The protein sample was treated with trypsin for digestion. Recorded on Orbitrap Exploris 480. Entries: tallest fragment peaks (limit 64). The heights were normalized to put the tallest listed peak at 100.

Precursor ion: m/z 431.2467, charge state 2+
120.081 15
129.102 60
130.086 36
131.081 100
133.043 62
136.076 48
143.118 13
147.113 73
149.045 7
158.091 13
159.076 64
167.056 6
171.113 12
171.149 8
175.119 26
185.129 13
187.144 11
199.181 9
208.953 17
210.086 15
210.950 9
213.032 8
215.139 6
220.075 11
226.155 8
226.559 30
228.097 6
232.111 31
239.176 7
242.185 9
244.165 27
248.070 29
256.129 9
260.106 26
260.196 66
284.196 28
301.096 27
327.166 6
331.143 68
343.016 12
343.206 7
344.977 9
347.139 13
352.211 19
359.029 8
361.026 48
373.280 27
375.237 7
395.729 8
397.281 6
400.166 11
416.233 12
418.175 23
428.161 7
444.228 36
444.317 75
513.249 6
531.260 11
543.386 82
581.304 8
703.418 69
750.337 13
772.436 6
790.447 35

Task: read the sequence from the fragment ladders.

The precursor sits at m/z 431.2467 with charge 2+, so the neutral mass is 860.479 Da.

The y-ion series, read from the C-terminus, with a start of 19.018 (water plus a proton):
y1 147.113: +128.095 = K
y2 260.196: +113.083 = L/I
y3 373.280: +113.084 = L/I
y4 444.317: +71.037 = A
y5 543.386: +99.069 = V
y6 703.418: +160.032 = C(+57.02)
y7 790.447: +87.029 = S
Taking the last y ion from MH+ leaves 71.04 = A

Beginning at a proton (1.007), read the b ions from the N-terminus:
b2 159.076: +158.069 = possibly A + S, or G + T
b4 418.175: +259.099 = possibly C(+57.02) + V, or M + Q

Result: ASC[+57.0215]VAIIK, 860.479 Da (calculated). Caveat: nothing in these steps tells L from I.

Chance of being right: 99%
Fragment assignments: y1-H2O = 129.10, y1-NH3 = 130.09, a2 = 131.08, immonium C(cam) = 133.04, internal VA-CO = 143.12, y1 = 147.11, b2 = 159.08, internal VA = 171.11, internal AI = 185.13, internal SC[+57.0215]-CO = 220.08, internal C[+57.0215]V-CO = 232.11, y2-H2O = 242.19, internal SC[+57.0215] = 248.07, internal C[+57.0215]V = 260.11, y2 = 260.20, internal VAI = 284.20, b3-H2O = 301.10, internal C[+57.0215]VA = 331.14, internal SC[+57.0215]V = 347.14, y6^2 = 352.21, y3 = 373.28, y7^2 = 395.73, internal VAII = 397.28, b4-H2O = 400.17, b4 = 418.18, internal C[+57.0215]VAI = 444.23, y4 = 444.32, y5 = 543.39, y6 = 703.42, y7-H2O = 772.44, y7 = 790.45